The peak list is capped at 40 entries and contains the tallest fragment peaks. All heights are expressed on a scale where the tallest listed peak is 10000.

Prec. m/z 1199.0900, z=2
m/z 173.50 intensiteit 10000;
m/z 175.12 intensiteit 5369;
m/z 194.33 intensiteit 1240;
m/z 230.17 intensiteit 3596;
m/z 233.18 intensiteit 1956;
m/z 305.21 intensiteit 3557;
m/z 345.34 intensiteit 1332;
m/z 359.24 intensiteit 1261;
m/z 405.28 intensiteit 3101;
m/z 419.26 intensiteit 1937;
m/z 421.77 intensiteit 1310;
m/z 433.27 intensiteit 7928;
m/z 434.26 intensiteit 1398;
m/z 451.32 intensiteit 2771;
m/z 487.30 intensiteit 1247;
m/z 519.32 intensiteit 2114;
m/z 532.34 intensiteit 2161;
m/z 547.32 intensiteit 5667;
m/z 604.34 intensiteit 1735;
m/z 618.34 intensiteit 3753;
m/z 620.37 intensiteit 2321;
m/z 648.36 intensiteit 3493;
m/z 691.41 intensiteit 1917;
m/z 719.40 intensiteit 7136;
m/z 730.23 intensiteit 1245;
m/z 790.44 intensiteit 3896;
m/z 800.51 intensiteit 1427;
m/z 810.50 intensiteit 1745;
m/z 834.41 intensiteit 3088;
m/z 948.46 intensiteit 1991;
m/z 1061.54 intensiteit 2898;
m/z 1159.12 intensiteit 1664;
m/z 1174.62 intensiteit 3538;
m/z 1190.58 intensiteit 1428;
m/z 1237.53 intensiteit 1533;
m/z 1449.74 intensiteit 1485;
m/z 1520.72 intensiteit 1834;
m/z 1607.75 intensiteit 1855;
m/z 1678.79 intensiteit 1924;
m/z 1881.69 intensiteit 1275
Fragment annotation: 175.12 = y(1) +R; 359.24 = y(3) +AL; 487.30 = y(4) +Q; 618.34 = y(5) +M; 834.41 = y(7) +SE; 948.46 = y(8) +N; 1061.54 = y(9) +L; 1174.62 = y(10) +L; 1520.72 = y(13) +GC(cam)E; 1607.75 = y(14) +S; 1678.79 = y(15) +A; 433.27 = b(1) +(tmtpro)-Q; 547.32 = b(2) +N; 648.36 = b(3) +T; 719.40 = b(4) +A; 790.44 = b(5) +A; 1449.74 = b(11); 405.28 = a(1); 519.32 = a(2); 620.37 = a(3); 691.41 = a(4); 1190.58 = prec-NH3^2; 305.21 = intact tag
Proposed peptide: (tmtpro)-QNTAASGC(cam)ELLNSEMQALR
Match probability: 0.99
Modifications: a TMTpro tag on the N-terminus and carbamidomethylation on C8
Mass error: -3.9 ppm
Explained intensity: 66%
Source protein: Spectrin repeat containing nuclear envelope protein 1 (Syne1, A0ABK0LEP2)
Location: 2897-2915
Taxon: Rattus norvegicus
Observed mass: 2396.165 Da

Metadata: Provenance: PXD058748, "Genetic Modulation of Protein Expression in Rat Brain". Sample source (organism): Rattus norvegicus. Sample conditions: material: whole brain. Digested with trypsin. Setup: Orbitrap Fusion, HCD.